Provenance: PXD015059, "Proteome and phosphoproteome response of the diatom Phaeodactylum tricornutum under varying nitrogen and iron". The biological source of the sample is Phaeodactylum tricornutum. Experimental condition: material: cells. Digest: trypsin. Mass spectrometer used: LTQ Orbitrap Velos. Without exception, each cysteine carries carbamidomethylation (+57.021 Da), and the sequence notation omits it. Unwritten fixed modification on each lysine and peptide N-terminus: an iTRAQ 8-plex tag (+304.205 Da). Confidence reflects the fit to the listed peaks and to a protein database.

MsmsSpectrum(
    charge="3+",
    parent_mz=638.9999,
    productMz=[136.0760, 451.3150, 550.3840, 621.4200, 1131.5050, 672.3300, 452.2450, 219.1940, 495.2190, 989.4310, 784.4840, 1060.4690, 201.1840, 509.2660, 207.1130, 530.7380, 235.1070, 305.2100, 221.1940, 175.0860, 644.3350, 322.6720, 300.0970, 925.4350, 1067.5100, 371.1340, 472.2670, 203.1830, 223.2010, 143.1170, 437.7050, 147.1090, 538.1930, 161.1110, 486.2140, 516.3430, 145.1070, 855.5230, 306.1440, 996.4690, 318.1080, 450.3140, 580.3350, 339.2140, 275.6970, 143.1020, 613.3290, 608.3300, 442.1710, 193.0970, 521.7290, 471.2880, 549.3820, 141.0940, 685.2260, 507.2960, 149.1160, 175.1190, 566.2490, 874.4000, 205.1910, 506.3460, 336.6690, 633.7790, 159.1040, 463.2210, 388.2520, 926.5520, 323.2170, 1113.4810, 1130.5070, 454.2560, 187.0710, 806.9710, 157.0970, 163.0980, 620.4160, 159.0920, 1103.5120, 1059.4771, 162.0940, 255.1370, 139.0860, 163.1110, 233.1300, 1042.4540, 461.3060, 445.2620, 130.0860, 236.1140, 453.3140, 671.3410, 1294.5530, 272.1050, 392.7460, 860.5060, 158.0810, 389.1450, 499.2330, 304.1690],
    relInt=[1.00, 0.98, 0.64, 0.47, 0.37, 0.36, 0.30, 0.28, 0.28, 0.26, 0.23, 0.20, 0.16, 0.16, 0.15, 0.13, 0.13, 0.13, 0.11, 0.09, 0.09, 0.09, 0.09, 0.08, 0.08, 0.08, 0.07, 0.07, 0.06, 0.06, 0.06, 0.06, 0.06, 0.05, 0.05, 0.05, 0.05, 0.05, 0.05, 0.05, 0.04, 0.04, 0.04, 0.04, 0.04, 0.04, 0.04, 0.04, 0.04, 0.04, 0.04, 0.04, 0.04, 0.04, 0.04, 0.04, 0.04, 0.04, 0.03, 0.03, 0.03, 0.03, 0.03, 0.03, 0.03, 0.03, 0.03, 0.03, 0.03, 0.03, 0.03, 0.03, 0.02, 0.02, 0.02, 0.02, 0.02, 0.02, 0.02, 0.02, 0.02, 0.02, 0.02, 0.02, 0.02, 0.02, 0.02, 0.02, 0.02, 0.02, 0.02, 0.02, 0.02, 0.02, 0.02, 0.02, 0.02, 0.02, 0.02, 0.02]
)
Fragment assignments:
mz,ion
451.3150,y1 +K
550.3840,y2 +V
275.6970,y2++
621.4200,y3 +A
784.4840,y4 +Y
392.7460,y4++
855.5230,y5 +A
926.5520,y6 +A
452.2450,b1 +M[Oxidation]
509.2660,b2 +G
672.3300,b3 +Y
874.4000,b4 +W[Oxidation]
989.4310,b5 +D
1060.4690,b6 +A
1131.5050,b7 +A
1294.5530,b8 +Y
613.3290,y8-H2O++
608.3300,b3-CH4SO
925.4350,b5-CH4SO
996.4690,b6-CH4SO
1042.4540,b6-H2O
1067.5100,b7-CH4SO
1113.4810,b7-H2O
644.3350,a3
1103.5120,a7
187.0710,int(DA)
207.1130,int(AY-CO)
235.1070,int(AY)
306.1440,int(AAY)
318.1080,int(W[Oxidation]D)
389.1450,int(W[Oxidation]DA)
538.1930,int(GYW[Oxidation]D)
136.0760,imm. Y
159.0920,imm. W
305.2100,intact tag
Putative IDs: {"M[Oxidation]GYW[Oxidation]DAAYAVK": "90%"}
PTMs: oxidation on M1 and oxidation on W4
Theoretical neutral mass: 1913.9807 Da
Precursor mass error: -1.5 ppm
Bonds covered: 10 of 10
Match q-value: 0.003
Source protein: Ribulose bisphosphate carboxylase large chain (rbcL, Q9TK52)
Species: Phaeodactylum tricornutum
Observed mass: 1913.978 Da